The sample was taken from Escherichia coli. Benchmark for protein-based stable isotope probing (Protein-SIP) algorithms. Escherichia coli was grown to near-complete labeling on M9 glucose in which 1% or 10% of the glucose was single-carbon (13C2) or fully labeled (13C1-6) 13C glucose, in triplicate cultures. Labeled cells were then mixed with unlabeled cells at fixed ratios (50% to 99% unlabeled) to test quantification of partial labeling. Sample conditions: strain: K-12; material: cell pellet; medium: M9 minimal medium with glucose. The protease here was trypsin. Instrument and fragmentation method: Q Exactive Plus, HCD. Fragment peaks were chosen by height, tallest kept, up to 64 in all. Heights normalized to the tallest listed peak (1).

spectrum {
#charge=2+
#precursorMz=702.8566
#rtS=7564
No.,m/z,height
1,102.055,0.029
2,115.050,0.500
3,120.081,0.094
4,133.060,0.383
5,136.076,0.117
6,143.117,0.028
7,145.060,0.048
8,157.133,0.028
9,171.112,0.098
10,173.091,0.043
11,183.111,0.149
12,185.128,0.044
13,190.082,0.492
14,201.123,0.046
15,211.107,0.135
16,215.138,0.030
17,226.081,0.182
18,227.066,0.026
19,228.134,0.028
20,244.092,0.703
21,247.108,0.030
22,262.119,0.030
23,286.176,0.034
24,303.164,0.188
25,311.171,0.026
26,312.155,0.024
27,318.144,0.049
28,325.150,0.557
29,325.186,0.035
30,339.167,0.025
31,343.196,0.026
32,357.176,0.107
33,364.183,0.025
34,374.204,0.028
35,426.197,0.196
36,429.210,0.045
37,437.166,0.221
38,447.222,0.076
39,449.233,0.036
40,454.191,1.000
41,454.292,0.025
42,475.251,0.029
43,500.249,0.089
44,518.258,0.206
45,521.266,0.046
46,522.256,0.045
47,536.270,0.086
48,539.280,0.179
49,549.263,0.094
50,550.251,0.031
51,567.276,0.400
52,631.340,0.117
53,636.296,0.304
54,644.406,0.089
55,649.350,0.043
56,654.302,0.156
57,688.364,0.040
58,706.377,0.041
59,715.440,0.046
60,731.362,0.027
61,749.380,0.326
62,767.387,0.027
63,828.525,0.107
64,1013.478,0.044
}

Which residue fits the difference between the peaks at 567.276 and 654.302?
With a residue mass of 87.032, serine (S) matches the gap of 87.026.

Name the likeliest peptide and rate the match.
[Gln->pyro-Glu]-QVNEISLYTALGGG
Posterior probability: 99%

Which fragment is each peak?
133.06 -> y2; 190.08 -> y3; 303.16 -> y4; 374.20 -> y5; 475.25 -> y6; 211.11 -> b2; 325.15 -> b3; 454.19 -> b4; 567.28 -> b5; 654.30 -> b6; 767.39 -> b7; 115.05 -> y2-H2O; 437.17 -> b4-NH3; 549.26 -> b5-H2O; 550.25 -> b5-NH3; 636.30 -> b6-H2O; 749.38 -> b7-H2O; 183.11 -> a2; 426.20 -> a4; 539.28 -> a5; 143.12 -> internal LG-CO; 157.13 -> internal AL-CO; 171.11 -> internal LG; 173.09 -> internal TA; 185.13 -> internal AL; 201.12 -> internal IS; 226.08 -> internal NE-H2O; 228.13 -> internal LGG; 244.09 -> internal NE; 286.18 -> internal TAL; 339.17 -> internal NEI-H2O; 343.20 -> internal TALG; 357.18 -> internal NEI; 364.18 -> internal SLY; 102.06 -> imm. E; 136.08 -> imm. Y

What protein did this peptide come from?
Cation efflux system protein CusC (cusC, Q8XBY3), residues 444 to 457.

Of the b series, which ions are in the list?
b2, b3, b4, b5, b6 and b7.